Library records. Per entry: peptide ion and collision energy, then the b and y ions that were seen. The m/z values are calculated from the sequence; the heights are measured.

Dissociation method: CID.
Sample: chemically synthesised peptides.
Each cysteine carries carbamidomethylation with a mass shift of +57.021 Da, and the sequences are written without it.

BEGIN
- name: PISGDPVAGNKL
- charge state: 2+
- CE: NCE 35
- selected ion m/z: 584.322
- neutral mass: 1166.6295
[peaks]
- 211.144:154 b2
- 260.197:44 y2
- 298.176:62 b3
- 301.187:2 y6 2+
- 349.713:3 y7 2+
- 355.198:23 b4
- 374.240:18 y3
- 407.227:7 y8 2+
- 431.261:95 y4
- 470.225:601 b5
- 479.254:9 y10 2+
- 502.298:284 y5
- 518.775:42 b11 2+
- 535.796:17 y11 2+
- 567.277:67 b6
- 601.367:9 y6
- 666.346:211 b7
- 698.420:739 y7
- 737.383:170 b8
- 794.404:37 b9
- 813.446:38 y8
- 870.468:107 y9
- 908.447:86 b10
- 957.500:999 y10
- 1036.542:17 b11
- 1070.584:51 y11
END

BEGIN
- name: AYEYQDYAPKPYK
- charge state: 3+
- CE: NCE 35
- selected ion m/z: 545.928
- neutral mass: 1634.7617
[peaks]
- 204.118:1 y3 2+
- 235.108:99 b2
- 268.166:1 y4 2+
- 310.176:1 y2
- 316.692:5 y5 2+
- 352.211:14 y6 2+
- 364.150:31 b3
- 407.229:10 y3
- 433.742:28 y7 2+
- 527.214:15 b4
- 535.324:3 y4
- 615.277:1 b10 2+
- 632.377:14 y5
- 636.817:331 y10 2+
- 655.272:4 b5
- 663.804:1 b11 2+
- 701.338:999 y11 2+
- 703.414:12 y6
- 745.335:1 b12 2+
- 770.299:13 b6
- 782.870:41 y12 2+
- 866.477:6 y7
- 933.362:4 b7
- 981.504:3 y8
- 1004.400:3 b8
- 1109.563:1 y9
END

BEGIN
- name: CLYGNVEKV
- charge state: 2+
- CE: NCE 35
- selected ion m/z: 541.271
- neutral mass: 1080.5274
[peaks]
- 246.181:624 y2
- 274.122:316 b2
- 323.182:4 y6 2+
- 375.224:97 y3
- 404.714:38 y7 2+
- 437.185:263 b3
- 461.256:13 y8 2+
- 474.292:152 y4
- 494.207:37 b4
- 588.335:39 y5
- 608.250:30 b5
- 645.357:462 y6
- 707.318:82 b6
- 808.420:999 y7
- 836.361:293 b7
- 921.504:15 y8
- 964.456:130 b8
END

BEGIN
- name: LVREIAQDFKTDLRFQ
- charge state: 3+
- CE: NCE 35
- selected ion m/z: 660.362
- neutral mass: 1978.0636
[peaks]
- 213.160:12 b2
- 282.169:7 y4 2+
- 294.145:36 y2
- 306.197:1 b5 2+
- 341.716:8 b6 2+
- 369.261:21 b3
- 390.206:13 y6 2+
- 405.745:16 b7 2+
- 450.246:41 y3
- 454.253:173 y7 2+
- 463.259:63 b8 2+
- 498.303:33 b4
- 527.788:874 y8 2+
- 536.793:26 b9 2+
- 563.330:778 y4
- 585.301:73 y9 2+
- 600.840:50 b10 2+
- 611.388:241 b5
- 649.330:144 y10 2+
- 651.364:228 b11 2+
- 678.357:187 y5
- 682.425:107 b6
- 684.849:35 y11 2+
- 708.878:726 b12 2+
- 741.391:34 y12 2+
- 765.420:17 b13 2+
- 779.405:719 y6
- 805.912:24 y13 2+
- 810.483:111 b7
- 843.470:74 b14 2+
- 883.963:33 y14 2+
- 907.500:167 y7
- 917.005:203 b15 2+
- 925.510:999 b8
- 933.497:31 y15 2+
- 1054.568:24 y8
- 1072.579:304 b9
- 1169.595:18 y9
- 1200.674:21 b10
- 1301.721:3 b11
- 1368.691:1 y11
- 1416.748:3 b12
END

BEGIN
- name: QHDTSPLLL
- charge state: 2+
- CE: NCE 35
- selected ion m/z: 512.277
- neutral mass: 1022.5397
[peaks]
- 241.603:1 b4 2+
- 245.186:89 y2
- 266.125:2 b2
- 285.119:1 b5 2+
- 333.646:7 b6 2+
- 358.270:3 y3
- 390.188:67 b7 2+
- 446.730:999 b8 2+
- 455.323:94 y4
- 482.199:11 b4
- 542.355:7 y5
- 569.231:68 b5
- 643.403:2 y6
- 666.284:4 b6
- 758.429:1 y7
- 779.368:282 b7
- 892.452:100 b8
- 895.488:3 y8
END

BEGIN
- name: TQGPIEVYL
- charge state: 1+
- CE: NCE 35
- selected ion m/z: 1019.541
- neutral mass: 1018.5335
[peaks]
- 295.165:24 y2
- 497.272:66 b5
- 523.276:7 y4
- 626.314:157 b6
- 636.360:23 y5
- 725.383:744 b7
- 733.413:155 y6
- 790.435:586 y7
- 888.446:999 b8
- 918.493:24 y8
END

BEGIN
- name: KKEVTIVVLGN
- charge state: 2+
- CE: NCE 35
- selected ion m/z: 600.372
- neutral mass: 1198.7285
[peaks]
- 190.082:128 y2
- 257.197:26 b2
- 303.166:303 y3
- 350.224:2 b6 2+
- 386.240:29 b3
- 399.758:72 b7 2+
- 402.235:205 y4
- 449.292:208 b8 2+
- 485.308:239 b4
- 501.303:227 y5
- 505.834:464 b9 2+
- 534.345:447 b10 2+
- 536.324:15 y10 2+
- 586.356:139 b5
- 614.387:64 y6
- 699.440:435 b6
- 715.435:75 y7
- 798.508:683 b7
- 814.503:29 y8
- 897.577:999 b8
- 943.546:10 y9
- 1010.661:431 b9
- 1067.682:185 b10
- 1071.641:69 y10
END

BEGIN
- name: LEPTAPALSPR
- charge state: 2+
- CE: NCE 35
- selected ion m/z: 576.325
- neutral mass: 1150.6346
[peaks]
- 175.119:1 y1
- 243.134:32 b2
- 272.166:3 y5 2+
- 272.172:3 y2
- 320.692:1 y6 2+
- 340.187:1 b3
- 356.211:1 y7 2+
- 359.204:10 y3
- 441.234:4 b4
- 455.261:999 y9 2+
- 472.288:2 y4
- 512.271:44 b5
- 519.783:3 y10 2+
- 543.325:1 y5
- 609.324:1 b6
- 640.378:67 y6
- 680.361:2 b7
- 711.415:9 y7
- 793.445:10 b8
- 812.462:7 y8
- 880.477:4 b9
- 909.515:105 y9
- 977.530:1 b10
- 1038.558:1 y10
END